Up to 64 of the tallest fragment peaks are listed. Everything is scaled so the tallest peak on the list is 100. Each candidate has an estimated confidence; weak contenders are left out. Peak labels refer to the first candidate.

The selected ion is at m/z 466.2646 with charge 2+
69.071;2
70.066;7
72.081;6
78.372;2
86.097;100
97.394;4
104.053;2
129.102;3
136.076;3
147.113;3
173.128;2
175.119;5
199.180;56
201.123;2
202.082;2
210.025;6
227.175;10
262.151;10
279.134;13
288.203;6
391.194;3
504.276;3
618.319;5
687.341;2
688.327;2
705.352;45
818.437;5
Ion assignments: y1 (175.119), y2 (262.151), y3 (391.194), y4 (504.276), y5 (618.319), y6 (705.352), y7 (818.437), b2 (227.175), y6-H2O (687.341), y6-NH3 (688.327), a2 (199.180), internal-IS-CO (173.128), internal-IS (201.123), internal-SN (202.082), imm. L/I (86.097)
Call: IISNLESR
Confidence: 99%
Formula: C39H70N12O14
Matched intensity: 81%
Backbone bonds with an ion: 7 of 7
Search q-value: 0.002
Observed mass: 930.515 Da
Stretches of unproven order: none

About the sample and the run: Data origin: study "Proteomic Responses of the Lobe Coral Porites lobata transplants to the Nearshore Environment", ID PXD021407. Organism of origin: Porites lobata. Digestion protease: trypsin. Peptides were fragmented with HCD and the spectra were recorded on Q Exactive.